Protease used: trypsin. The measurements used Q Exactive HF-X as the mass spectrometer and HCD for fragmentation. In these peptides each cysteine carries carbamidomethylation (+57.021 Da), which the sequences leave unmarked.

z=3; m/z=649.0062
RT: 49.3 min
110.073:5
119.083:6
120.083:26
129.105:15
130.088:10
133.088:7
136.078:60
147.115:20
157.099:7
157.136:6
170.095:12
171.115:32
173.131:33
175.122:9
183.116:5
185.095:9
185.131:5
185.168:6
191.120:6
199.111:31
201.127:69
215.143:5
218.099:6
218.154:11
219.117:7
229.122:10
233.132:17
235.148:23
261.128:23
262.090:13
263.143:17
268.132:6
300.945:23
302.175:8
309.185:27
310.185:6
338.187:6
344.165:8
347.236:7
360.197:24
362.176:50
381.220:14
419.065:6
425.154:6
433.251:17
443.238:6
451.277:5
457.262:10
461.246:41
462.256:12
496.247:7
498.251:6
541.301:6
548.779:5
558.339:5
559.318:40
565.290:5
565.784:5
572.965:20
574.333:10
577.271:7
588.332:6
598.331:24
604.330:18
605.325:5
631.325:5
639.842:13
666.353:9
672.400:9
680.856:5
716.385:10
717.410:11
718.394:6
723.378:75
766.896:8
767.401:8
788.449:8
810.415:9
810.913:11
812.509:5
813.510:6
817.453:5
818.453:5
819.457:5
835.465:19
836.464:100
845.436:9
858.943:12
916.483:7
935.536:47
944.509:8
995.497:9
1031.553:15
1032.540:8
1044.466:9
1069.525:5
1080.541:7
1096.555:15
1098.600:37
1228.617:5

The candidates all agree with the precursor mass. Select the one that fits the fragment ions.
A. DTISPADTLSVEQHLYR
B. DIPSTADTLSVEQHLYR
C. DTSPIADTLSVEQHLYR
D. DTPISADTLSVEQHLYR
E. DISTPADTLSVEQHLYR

B: DIPSTADTLSVEQHLYR. How many b and y ions match? 7 for A, 11 for B, 7 for C, 7 for D and 9 for E.

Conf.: very strong
Explained peaks: 110.073 imm. H; 136.078 imm. Y; 175.122 y1; 201.127 a2; 229.122 b2; 338.187 y2; 451.277 y3; 496.247 b5-H2O; 572.965 y15^3; 588.332 y4; 680.856 y11^2; 716.385 y5; 766.896 y13^2; 767.401 y13^2 M+1; 810.415 y14^2; 810.913 y14^2 M+1; 845.436 y6; 858.943 y15^2; 944.509 y7; 1031.553 y8
Looks chimeric with: TPYVIGGLDYAK, charge 2, m/z 648.86; its peaks: 147.115 y1; 199.111 b2; 218.154 y2; 362.176 b3; 381.220 y3; 461.246 b4; 574.333 b5; 666.353 y6; 723.378 y7; 836.464 y8; 935.536 y9; 1098.600 y10